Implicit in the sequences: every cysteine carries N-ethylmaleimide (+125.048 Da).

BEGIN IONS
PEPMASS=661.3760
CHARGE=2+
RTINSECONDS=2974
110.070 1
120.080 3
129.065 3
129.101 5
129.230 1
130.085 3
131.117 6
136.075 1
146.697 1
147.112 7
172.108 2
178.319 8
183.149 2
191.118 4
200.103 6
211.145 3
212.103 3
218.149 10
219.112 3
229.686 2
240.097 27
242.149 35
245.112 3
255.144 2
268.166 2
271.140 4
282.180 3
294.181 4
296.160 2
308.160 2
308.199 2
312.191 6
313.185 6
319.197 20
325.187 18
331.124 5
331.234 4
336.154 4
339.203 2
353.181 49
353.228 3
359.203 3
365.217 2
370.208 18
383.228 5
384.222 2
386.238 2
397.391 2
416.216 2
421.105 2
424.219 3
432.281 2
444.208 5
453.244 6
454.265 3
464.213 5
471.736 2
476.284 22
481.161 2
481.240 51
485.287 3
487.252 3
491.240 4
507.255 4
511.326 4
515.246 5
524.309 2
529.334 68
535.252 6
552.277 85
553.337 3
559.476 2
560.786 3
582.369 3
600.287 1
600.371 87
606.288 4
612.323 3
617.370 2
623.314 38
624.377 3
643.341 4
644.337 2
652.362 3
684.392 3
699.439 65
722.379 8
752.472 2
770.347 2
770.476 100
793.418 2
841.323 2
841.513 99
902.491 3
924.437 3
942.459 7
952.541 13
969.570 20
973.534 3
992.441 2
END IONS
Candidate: [Glu->pyro-Glu]-EQLQAAVAPITAK (more likely than not)
Neutral mass: 1320.737 Da
Marked peaks:
147.112 y1
218.149 y2
319.197 y3
432.281 y4
529.334 y5
600.371 y6
699.439 y7
770.476 y8
841.513 y9
969.570 y10
485.287 y10(2+)
240.097 b2
353.181 b3
481.240 b4
552.277 b5
623.314 b6
722.379 b7
793.418 b8
129.101 y1-18
130.085 y1-17
511.326 y5-18
752.472 y8-18
952.541 y10-17
476.284 y10-18(2+)
336.154 b3-17
464.213 b4-17
535.252 b5-17
606.288 b6-17
212.103 a2
325.187 a3
453.244 a4
172.108 internal QA-28
183.149 internal PI-28
200.103 internal QA
211.145 internal PI
242.149 internal QL
268.166 internal VAP
271.140 internal QAA
282.180 internal API
294.181 internal PIT-18
312.191 internal PIT
313.185 internal LQA
339.203 internal AVAP
370.208 internal QLQ
383.228 internal APIT
384.222 internal LQAA

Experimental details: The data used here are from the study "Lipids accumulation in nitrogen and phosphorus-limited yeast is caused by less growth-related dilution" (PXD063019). Organisms in this study: Yarrowia lipolytica and Rhodotorula toruloides. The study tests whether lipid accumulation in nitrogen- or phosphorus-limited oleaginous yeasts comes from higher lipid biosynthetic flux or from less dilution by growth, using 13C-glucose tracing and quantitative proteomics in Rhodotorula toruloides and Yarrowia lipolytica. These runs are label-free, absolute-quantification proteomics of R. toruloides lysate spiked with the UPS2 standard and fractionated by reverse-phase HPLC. Sample details: strain: IFO0880; material: cells; method: label-free data-dependent acquisition, Orbitrap Fusion Lumos. Cleaved with trypsin. The fragments were produced by HCD.